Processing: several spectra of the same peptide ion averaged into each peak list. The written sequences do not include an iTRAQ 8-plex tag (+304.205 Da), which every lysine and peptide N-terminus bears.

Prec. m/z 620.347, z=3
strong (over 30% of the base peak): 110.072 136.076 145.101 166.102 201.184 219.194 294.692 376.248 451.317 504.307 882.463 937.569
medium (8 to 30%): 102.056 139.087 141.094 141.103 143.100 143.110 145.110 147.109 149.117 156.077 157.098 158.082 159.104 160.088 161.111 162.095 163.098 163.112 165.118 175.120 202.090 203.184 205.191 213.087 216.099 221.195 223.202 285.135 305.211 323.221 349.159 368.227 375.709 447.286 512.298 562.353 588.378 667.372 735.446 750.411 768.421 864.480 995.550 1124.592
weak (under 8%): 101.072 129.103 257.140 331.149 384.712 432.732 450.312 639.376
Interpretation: AAGYTNIEFHK (confidence 99%)
Elemental formula: C71[13C]14H131N21[15N]2O23 | Calculated monoisotopic mass: 1858.0199 Da | Share of listed intensity explained: 46% | Bonds covered: 10 of 10 | Residues whose order the peaks leave open: none
Ions assigned:
ion	m/z
immonium E	102.056
immonium H	110.072
immonium Y	136.076
internal-TN	216.099
internal-FH-CO	257.140
internal-FH	285.135
y2++	294.692
tag ion	305.211
y3++	368.227
b1	376.248
b2	447.286
y1	451.317
b3	504.307
y2	588.378
a4	639.376
b4	667.372
y3	735.446
b5-H2O	750.411
b5	768.421
y4	864.480
b6	882.463
b7	995.550
b8	1124.592

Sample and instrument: The biological material was derived from Escherichia coli. The method of fragmentation was HCD.